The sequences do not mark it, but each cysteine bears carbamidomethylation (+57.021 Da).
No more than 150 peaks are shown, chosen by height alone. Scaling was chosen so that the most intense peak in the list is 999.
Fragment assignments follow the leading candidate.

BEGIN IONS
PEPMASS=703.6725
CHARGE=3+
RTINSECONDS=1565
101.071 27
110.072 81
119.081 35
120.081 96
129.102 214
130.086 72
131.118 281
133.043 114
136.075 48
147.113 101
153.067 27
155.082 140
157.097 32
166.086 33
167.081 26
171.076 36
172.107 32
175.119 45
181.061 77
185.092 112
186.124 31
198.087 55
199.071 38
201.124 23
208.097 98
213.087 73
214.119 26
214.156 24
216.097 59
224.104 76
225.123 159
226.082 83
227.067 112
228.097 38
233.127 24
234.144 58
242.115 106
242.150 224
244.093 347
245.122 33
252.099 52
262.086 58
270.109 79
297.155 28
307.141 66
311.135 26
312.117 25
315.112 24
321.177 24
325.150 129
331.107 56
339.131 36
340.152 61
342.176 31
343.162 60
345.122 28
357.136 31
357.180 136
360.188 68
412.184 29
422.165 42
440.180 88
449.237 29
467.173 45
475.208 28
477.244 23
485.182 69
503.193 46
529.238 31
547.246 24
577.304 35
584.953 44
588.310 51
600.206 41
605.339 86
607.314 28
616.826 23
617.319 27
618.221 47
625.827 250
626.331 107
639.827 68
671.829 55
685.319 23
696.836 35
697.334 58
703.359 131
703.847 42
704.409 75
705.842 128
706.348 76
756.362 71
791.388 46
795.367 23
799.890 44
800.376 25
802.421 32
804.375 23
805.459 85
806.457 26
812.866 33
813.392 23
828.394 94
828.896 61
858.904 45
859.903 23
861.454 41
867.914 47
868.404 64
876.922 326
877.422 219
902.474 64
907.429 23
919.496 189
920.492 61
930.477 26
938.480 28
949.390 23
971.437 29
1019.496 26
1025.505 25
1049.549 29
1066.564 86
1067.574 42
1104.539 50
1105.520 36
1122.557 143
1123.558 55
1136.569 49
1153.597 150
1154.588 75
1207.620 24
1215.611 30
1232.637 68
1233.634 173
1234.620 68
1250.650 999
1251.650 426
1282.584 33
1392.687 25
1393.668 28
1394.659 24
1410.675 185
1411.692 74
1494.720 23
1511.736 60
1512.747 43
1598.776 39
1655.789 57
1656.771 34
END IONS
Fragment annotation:
1250.650: y11
1251.650: y11 13C
244.093: int QD
876.922: y16++
625.827: y11++
242.150: b2
877.422: y16++ 13C
129.102: y1-H2O
919.496: y8
1410.675: y12
1233.634: y11-NH3
225.123: y4++
1153.597: y10
155.082: int PG
357.180: b3
705.842: y12++
133.043: imm C(cam)
185.092: int PS
626.331: y11++ 13C
242.115: int PGS
147.113: y1
120.081: imm F
828.394: y15++
1066.564: y9
605.339: y5
805.459: y7
270.109: int DPG
706.348: y12++ 13C
224.104: int PGS-H2O
213.087: int DP
130.086: y1-NH3
756.362: y13++
1232.637: y11-H2O
868.404: y16-NH3++
902.474: y8-NH3
340.152: b3-NH3
828.896: y15++ 13C
920.492: y8 13C
343.162: int PGST
1511.736: y13
216.097: int NT
262.086: int TC
234.144: y2
697.334: y12-NH3++
1655.789: y15
198.087: int NT-H2O
588.310: y5-NH3
1136.569: y10-NH3
867.914: y16-H2O++
503.193: int PGSTC
584.953: y16+++
799.890: y14++
1512.747: y13 13C
1067.574: y9 13C
1598.776: y14
577.304: y10++
696.836: y12-H2O++
157.097: int PS-CO
449.237: y4
1049.549: y9-NH3
1393.668: y12-NH3
345.122: int CPS
617.319: y11-NH3++
101.071: imm Q
167.081: int PS-H2O
806.457: y7 13C
1392.687: y12-H2O
321.177: y3
214.156: a2
1394.659: y12-NH3 13C
616.826: y11-H2O++
1494.720: y13-NH3
201.124: int TV
Candidate sequences: {"IQDPGSTCPSFNTVRQSSK": "99%"}
Mods: only the fixed ones | Elemental formula: C87H141N27O32S | Error: +0.0 ppm | Explained intensity: 66% | Bond coverage: 16 of 18 | Precursor neutral mass: 2107.996 Da | Order taken from the database: I1-Q2, T13-V14

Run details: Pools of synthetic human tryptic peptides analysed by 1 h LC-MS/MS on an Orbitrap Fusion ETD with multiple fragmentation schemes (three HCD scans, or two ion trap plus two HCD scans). Sample conditions: run type: standard. Fragmentation type: HCD. Sample: chemically synthesised peptides.